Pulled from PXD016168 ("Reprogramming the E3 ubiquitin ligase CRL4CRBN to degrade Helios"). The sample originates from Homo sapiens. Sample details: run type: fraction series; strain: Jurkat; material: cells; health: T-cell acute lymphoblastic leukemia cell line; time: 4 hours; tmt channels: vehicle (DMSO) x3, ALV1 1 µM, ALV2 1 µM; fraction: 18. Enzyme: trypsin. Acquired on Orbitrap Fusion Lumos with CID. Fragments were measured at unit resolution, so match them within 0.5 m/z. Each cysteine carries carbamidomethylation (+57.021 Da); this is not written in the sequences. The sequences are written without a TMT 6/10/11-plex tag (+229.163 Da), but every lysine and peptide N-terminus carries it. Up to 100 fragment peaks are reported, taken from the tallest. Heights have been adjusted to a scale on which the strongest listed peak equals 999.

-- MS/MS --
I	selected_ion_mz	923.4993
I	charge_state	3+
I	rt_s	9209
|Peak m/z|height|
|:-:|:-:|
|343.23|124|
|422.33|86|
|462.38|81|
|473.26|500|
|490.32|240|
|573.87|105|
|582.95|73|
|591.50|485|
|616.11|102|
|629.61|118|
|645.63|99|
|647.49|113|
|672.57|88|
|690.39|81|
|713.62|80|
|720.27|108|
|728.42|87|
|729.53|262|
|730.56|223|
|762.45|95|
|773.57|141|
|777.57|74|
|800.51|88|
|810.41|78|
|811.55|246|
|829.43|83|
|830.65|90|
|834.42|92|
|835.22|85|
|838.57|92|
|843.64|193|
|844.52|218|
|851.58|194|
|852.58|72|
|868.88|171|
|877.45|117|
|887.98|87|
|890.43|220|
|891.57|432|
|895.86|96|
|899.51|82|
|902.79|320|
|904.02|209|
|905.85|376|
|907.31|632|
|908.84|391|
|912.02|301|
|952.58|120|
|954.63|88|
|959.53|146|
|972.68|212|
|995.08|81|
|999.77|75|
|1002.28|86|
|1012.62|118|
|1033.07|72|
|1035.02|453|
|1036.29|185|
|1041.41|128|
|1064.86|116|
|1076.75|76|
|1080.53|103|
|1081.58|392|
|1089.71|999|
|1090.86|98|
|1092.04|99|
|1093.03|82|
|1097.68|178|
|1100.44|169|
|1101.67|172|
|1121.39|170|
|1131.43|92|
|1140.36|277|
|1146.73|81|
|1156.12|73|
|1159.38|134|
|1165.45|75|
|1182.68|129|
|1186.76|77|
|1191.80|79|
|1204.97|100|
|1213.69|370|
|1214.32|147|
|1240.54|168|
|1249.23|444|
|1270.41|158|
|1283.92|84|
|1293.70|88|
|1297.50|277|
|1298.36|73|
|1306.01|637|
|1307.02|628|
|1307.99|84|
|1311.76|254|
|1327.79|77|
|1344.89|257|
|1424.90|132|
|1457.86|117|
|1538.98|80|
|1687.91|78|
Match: LFTPYTETEINEEELTKPR
How sure: almost certain
Not ruled out: none in contention
Modifications: only the fixed ones | Monoisotopic mass: 2767.4686 Da | Error: +2.7 ppm | Explained intensity: 41% | Bond coverage: 16 of 18 | Source protein: Rab proteins geranylgeranyltransferase component A 2 (CHML, P26374) | Protein's organism: Homo sapiens
Peak identities: 343.23 = b1 | 422.33 = y5++ | 462.38 = a2 | 490.32 = b2 | 591.50 = b3 | 616.11 = y8++ | 629.61 = y3 | 647.49 = b9-H2O++ | 729.53 = y10++ | 834.42 = b12++ | 843.64 = y5 | 844.52 = y12++ | 851.58 = b5 | 852.58 = b5 13C | 908.84 = y13++ | 952.58 = b6 | 954.63 = y6-H2O or b14-H2O++ | 959.53 = y14++ | 972.68 = y6 | 1041.41 = y15++ | 1081.58 = b7 | 1089.71 = y16++ | 1101.67 = y7 | 1140.36 = y17++ | 1182.68 = b8 | 1213.69 = y18++ | 1249.23 = b17++ | 1293.70 = b9-H2O | 1311.76 = b9 | 1327.79 = y9-NH3 | 1344.89 = y9 | 1424.90 = b10 | 1457.86 = y10 | 1538.98 = b11 | 1687.91 = y12